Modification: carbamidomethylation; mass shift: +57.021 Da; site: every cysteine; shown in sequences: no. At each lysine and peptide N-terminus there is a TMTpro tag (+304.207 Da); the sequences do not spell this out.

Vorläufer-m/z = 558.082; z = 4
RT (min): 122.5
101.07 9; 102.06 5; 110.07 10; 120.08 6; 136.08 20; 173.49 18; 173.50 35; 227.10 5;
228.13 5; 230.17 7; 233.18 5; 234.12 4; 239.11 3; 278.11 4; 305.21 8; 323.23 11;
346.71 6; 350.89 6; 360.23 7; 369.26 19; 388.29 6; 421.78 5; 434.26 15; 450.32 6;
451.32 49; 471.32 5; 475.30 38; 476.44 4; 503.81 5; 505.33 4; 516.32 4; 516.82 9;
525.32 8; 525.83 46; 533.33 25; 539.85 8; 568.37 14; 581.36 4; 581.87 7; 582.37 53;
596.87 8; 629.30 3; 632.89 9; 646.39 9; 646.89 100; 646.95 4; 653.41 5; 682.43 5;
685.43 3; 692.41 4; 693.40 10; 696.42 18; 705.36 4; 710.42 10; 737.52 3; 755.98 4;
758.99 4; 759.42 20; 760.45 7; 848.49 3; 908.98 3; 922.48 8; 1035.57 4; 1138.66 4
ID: KPDTIEVQQMK (99%)
Chemical formula: C80[13C]21H172N18[15N]6O28S; Monoisotopic mass: 2228.3020 Da; Precursor neutral mass: 2228.299 Da; Residues the ladder does not order: P2-D3, I5-E6
Matched peaks: y1 at 451.32, y2 at 582.37, y3 at 710.42, b1 at 737.52, b1++ at 369.26, b3++ at 475.30, b4++ at 525.83, b6++ at 646.89, b7++ at 696.42, b8++ at 760.45, y3-H2O at 692.41, y3-NH3 at 693.40, b4-H2O++ at 516.82, int. VQ at 228.13, imm Q at 101.07, imm E at 102.06, cleaved tag at 305.21

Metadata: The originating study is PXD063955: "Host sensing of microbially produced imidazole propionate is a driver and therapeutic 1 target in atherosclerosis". Sample origin: Mus musculus. Proteolysis was carried out with trypsin. The mass spectrometer used was Orbitrap Fusion, with HCD as the fragmentation method.